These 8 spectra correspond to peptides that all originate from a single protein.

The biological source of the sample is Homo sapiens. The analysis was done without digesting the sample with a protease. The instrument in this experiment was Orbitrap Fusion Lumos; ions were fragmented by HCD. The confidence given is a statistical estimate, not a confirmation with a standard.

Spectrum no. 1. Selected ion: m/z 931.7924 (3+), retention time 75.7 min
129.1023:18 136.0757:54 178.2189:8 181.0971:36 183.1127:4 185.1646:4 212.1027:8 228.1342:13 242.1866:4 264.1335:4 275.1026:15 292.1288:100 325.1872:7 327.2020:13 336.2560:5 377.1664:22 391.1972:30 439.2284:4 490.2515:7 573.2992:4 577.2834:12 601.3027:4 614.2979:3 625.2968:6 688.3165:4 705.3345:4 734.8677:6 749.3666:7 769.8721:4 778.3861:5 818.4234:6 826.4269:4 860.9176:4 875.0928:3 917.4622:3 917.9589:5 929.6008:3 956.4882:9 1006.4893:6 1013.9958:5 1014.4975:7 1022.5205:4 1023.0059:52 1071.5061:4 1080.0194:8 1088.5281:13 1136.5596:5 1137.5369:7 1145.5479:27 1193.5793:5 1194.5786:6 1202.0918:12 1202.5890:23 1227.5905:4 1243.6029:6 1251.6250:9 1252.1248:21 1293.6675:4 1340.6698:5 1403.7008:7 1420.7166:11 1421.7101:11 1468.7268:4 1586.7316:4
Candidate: YQVLNMPNLNADQRNGFIQSLKDD - very strong, 99%
Fragment assignments:
b2 292.1288
imm. Y 136.0757
y18++ 1023.0059
b3 391.1972
y20++ 1145.5479
y21++ M+1 1202.5890
y3 377.1664
y22++ M+1 1252.1248
b2-NH3 275.1026
int. QV 228.1342
y19++ 1088.5281
int. VLN 327.2020
y5 577.2834
y21++ 1202.0918
y12 M+1 1421.7101
y12 1420.7166
y22++ 1251.6250
y19-NH3++ 1080.0194
int. PN 212.1027
y4 490.2515
y18-NH3++ 1014.4975
y12-NH3 1403.7008
int. PNL 325.1872
b6 749.3666
y7 818.4234
int. PNLNAD 625.2968
y18-H2O++ 1013.9958
y10 1136.5596
y16++ M+1 917.9589
y21-NH3++ 1193.5793
y6-NH3 688.3165
b5-NH3 601.3027
a2 264.1335
y9 1022.5205
int. LK 242.1866
y15++ 860.9176
int. PNLN 439.2284
y16++ 917.4622

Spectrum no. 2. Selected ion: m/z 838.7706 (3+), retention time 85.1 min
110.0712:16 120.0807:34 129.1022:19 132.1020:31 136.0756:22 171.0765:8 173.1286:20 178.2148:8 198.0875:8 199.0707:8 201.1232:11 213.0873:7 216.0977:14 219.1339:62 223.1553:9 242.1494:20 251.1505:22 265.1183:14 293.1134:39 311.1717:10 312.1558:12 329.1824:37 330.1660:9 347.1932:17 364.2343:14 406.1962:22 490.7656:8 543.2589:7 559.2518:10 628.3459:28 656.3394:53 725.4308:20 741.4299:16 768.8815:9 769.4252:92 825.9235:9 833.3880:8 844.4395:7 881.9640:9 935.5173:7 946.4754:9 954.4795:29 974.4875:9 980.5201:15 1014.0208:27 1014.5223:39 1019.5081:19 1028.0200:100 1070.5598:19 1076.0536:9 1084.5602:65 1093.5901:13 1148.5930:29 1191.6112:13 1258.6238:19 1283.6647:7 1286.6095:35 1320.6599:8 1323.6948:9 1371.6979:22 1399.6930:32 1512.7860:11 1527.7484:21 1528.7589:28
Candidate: YEILHLPNLTEEQRNGFIQSL - very strong, 99%
Fragment assignments:
b17++ 1028.0200
b6 769.4252
b18++ 1084.5602
y2 219.1339
b5 656.3394
b2 293.1134
y3-H2O 329.1824
imm. F 120.0807
y1 132.1020
b16++ 954.4795
b19++ 1148.5930
a5 628.3459
b3 406.1962
int. LH 251.1505
imm. Y 136.0756
int. IQ 242.1494
b17-NH3++ 1019.5081
y3 347.1932
a6 741.4299
imm. H 110.0712
b8 980.5201
int. ILH 364.2343
a2 265.1183
int. QS 216.0977
y10 1191.6112
y2-H2O 201.1232
y3-NH3 330.1660
b18-NH3++ 1076.0536
int. LH-CO 223.1553
b11 1323.6948
b8++ 490.7656
int. QS-H2O 198.0875
y11 1320.6599

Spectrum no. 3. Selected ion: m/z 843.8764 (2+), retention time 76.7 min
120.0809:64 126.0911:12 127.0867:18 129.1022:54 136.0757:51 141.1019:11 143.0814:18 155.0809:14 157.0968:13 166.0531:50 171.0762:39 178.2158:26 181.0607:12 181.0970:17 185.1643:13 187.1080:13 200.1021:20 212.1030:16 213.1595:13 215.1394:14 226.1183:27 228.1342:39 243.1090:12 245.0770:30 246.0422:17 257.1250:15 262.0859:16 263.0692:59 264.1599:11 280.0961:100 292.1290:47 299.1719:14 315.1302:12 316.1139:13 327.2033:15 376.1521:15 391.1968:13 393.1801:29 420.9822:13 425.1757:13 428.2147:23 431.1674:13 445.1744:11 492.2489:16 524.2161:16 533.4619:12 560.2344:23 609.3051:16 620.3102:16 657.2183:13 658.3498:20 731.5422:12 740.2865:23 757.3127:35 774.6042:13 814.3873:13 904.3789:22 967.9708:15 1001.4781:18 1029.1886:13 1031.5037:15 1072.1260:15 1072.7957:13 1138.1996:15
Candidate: DEAQQNAFYQVLNM(ox) - very strong, 99%
Fragment assignments:
y2 280.0961
imm. F 120.0809
y2-NH3 263.0692
imm. Y 136.0757
y1 166.0531
b7 757.3127
b2 245.0770
y3 393.1801
b7-NH3 740.2865
b8 904.3789
y8 1001.4781
y5 620.3102
y2-H2O 262.0859
y4 492.2489
y3-NH3 376.1521
int. VLN 327.2033
int. YQV 391.1968
b3 316.1139

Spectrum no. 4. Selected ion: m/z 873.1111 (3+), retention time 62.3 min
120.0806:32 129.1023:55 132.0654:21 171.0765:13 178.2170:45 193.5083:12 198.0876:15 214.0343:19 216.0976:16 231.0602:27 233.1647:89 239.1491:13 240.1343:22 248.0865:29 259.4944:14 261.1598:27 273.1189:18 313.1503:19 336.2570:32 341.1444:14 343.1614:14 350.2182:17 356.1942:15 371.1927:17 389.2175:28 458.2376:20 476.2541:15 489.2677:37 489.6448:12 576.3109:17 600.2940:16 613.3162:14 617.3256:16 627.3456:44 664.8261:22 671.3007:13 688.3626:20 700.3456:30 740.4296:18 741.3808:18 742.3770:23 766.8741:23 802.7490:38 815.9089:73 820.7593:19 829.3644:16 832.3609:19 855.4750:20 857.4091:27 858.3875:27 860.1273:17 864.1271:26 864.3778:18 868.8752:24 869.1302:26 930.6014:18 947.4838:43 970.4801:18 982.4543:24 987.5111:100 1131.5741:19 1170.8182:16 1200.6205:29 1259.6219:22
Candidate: FIQSLKDDPSQSANVLGEAQKLND - very strong, 99%
Fragment assignments:
y9 987.5111
a2 233.1647
b15++ 815.9089
b8 947.4838
y4 489.2677
imm. F 120.0806
b13-H2O++ 700.3456
y11 1200.6205
y2 248.0865
b3 389.2175
y8-NH3 857.4091
b2 261.1598
y2-NH3 231.0602
b11 1259.6219
b12-H2O++ 664.8261
b4-H2O 458.2376
y6 688.3626
int. PSQ 313.1503
b10 1131.5741
y9-NH3 970.4801
int. SAN 273.1189
int. LGEA 371.1927
y5 617.3256
int. QS 216.0976
y5-NH3 600.2940
int. QS-H2O 198.0876
b4 476.2541
y3-H2O 343.1614

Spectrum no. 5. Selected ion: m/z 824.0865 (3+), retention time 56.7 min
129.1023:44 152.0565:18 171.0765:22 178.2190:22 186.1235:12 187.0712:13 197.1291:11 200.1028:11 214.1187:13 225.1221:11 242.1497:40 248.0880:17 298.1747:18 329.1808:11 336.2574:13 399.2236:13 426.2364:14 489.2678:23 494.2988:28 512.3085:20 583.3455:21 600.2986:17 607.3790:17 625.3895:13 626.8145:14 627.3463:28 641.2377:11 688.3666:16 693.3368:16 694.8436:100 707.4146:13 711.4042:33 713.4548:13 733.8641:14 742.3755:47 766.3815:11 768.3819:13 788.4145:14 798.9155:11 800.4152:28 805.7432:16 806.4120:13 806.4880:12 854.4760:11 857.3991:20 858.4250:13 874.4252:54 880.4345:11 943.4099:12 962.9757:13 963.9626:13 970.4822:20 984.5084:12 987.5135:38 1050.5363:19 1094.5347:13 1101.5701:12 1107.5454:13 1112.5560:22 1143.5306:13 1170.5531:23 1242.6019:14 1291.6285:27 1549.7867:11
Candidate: IQSLKDDPSQSANVLGEAQKLND - very strong, 99%
Fragment assignments:
y8 874.4252
b14++ 742.3755
b2 242.1497
y9 987.5135
b7 800.4152
y4 489.2678
b10 1112.5560
y9-NH3 970.4822
y8-NH3 857.3991
b11++ 600.2986
y2 248.0880
y6 688.3666
b12-H2O++ 626.8145
b14-NH3++ 733.8641
int. VLGE 399.2236
b10-H2O 1094.5347
b9 984.5084
b2-NH3 225.1221
b15++ 798.9155
b3 329.1808
b8-NH3 880.4345

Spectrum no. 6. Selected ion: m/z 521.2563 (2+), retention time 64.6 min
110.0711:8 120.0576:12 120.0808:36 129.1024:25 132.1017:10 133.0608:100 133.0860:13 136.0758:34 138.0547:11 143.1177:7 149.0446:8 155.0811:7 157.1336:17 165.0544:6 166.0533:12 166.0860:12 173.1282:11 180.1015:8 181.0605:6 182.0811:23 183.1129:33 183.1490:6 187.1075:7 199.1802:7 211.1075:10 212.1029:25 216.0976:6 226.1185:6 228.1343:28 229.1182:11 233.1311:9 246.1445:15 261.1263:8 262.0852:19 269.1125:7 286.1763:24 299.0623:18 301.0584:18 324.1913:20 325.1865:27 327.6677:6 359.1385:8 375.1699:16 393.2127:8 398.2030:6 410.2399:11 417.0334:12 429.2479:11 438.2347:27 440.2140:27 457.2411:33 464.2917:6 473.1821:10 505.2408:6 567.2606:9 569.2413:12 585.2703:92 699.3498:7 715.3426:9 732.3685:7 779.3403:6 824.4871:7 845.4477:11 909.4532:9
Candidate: (pyro)-QVLNM(ox)PNLN - very strong, 99%
Fragment assignments:
y1 133.0608
b5 585.2703
y4 457.2411
a2 183.1129
y2-H2O 228.1343
int. PNL 325.1865
b4 438.2347
y4-NH3 440.2140
b3 324.1913
int. LNM(ox) 375.1699
y2 246.1445
y2-NH3 229.1182
b8-CH4SO 845.4477
a4 410.2399
b2 211.1075
int. NM(ox)PN 473.1821
b8 909.4532
b5-H2O 567.2606
int. NM(ox)P 359.1385
b7-CH4SO 732.3685
b7-NH3 779.3403

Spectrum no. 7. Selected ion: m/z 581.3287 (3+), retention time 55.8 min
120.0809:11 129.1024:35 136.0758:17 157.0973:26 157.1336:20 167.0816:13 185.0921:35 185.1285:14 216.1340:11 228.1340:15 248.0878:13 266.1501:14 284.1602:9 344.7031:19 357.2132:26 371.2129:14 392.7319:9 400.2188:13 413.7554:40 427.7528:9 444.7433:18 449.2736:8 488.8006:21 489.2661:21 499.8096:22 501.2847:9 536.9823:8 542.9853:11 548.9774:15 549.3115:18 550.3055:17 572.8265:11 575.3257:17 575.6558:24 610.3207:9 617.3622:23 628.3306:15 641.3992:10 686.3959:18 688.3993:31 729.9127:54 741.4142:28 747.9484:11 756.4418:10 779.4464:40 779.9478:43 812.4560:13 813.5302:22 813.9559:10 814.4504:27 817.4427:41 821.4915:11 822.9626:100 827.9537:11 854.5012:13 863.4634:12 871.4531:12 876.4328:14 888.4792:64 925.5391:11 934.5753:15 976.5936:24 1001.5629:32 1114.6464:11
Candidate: PSVSKEILAEAKKLND - very strong, 99%
Fragment assignments:
y15++ 822.9626
y8 888.4792
y13++ 729.9127
y14++ M+1 779.9478
y7 817.4427
y14++ 779.4464
b2 185.0921
y9 1001.5629
y6 688.3993
b7 741.4142
y15-NH3++ 814.4504
a2 157.0973
precursor-NH3+++ 575.6558
y5 617.3622
y4 489.2661
int. LA-CO 157.1336
y6++ 344.7031
y10-NH3++ 549.3115
y8++ 444.7433
y12++ 686.3959
precursor-H2O+++ 575.3257
int. LN 228.1340
y15+++ 548.9774
b6 628.3306
b3-H2O 266.1501
b7++ 371.2129
int. LA 185.1285
y2 248.0878
y7-H2O++ 400.2188
b8 854.5012
b2-H2O 167.0816
y8-NH3 871.4531
y10 1114.6464
int. SK 216.1340
b14++ 747.9484
b9 925.5391
y15-H2O++ 813.9559
b6-H2O 610.3207
y9++ 501.2847
b3 284.1602
b8++ 427.7528

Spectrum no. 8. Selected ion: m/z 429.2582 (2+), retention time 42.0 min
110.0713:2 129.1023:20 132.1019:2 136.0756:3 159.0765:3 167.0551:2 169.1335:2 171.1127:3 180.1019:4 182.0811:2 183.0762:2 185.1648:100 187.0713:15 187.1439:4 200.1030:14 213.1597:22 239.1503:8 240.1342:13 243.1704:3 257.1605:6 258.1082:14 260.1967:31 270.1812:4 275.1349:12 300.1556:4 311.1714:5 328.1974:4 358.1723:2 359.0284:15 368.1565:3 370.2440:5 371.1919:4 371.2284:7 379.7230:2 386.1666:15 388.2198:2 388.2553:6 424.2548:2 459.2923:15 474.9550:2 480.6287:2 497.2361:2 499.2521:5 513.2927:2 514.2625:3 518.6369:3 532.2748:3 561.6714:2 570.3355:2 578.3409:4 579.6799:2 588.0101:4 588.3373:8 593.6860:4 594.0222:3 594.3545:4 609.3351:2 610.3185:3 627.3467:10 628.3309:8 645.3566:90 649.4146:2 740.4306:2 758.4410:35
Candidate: VLGEAQKL - very strong, 99%
Fragment assignments:
a2 185.1648
y6 645.3566
y7 758.4410
y2 260.1967
b2 213.1597
y4 459.2923
int. GE 187.0713
int. GEAQ 386.1666
int. AQ 200.1030
int. GEA 258.1082
y6-H2O 627.3467
y6-NH3 628.3309
y5 588.3373
y3-NH3 371.2284
int. QK 257.1605
y3 388.2553
y3-H2O 370.2440
int. AQK 328.1974
b3 270.1812
int. LGE 300.1556
int. LGEA 371.1919
int. GE-CO 159.0765
y2-NH3 243.1704
int. LG 171.1127
y7++ 379.7230
y7-H2O 740.4306
y1 132.1019

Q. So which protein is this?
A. Immunoglobulin G-binding protein A (spa, P38507, Staphylococcus aureus).

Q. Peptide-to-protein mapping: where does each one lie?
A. DEAQQNAFYQVLNM (40-53), YQVLNMPNLNADQRNGFIQSLKDD (48-71), QVLNMPNLN (49-57), FIQSLKDDPSQSANVLGEAQKLND (64-87), IQSLKDDPSQSANVLGEAQKLND (65-87), VLGEAQKL (78-85), YEILHLPNLTEEQRNGFIQSL (283-303), PSVSKEILAEAKKLND (307-322).

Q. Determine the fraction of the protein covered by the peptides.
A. Residue count: 85 covered of 508 total (17%).